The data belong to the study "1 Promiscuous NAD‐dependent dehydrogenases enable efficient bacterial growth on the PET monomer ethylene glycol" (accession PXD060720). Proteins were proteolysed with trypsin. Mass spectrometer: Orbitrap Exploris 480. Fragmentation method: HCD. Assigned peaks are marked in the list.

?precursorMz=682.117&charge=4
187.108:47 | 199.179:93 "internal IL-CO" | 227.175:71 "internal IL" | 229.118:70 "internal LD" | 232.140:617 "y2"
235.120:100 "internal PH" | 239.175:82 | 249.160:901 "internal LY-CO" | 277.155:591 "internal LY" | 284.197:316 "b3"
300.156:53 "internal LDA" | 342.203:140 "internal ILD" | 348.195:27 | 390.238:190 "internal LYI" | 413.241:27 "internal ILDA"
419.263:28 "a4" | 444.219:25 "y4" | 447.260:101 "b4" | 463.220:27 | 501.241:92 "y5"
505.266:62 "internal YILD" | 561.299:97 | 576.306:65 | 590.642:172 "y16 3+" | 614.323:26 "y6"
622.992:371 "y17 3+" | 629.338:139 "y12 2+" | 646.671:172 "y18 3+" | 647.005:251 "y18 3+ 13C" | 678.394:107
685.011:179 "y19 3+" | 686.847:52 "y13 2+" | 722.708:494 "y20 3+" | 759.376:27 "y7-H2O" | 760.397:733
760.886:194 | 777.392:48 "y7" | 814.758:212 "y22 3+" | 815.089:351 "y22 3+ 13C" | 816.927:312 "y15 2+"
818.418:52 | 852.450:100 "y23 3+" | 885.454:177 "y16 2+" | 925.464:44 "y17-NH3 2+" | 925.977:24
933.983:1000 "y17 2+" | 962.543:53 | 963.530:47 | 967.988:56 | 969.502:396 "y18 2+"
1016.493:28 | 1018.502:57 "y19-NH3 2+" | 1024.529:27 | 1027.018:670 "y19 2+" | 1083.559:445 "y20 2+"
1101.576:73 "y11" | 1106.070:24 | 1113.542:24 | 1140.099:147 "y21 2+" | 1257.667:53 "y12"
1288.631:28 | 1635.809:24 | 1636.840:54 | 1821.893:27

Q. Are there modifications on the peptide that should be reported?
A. None to report.

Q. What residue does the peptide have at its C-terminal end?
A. Arginine, i.e. R.

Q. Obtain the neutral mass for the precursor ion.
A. 2724.439 Da, obtained as 4 × (m/z − 1.00728).

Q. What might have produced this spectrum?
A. AVLYILDAPHLFDRPGGIYLGPDGR (confidence 99%)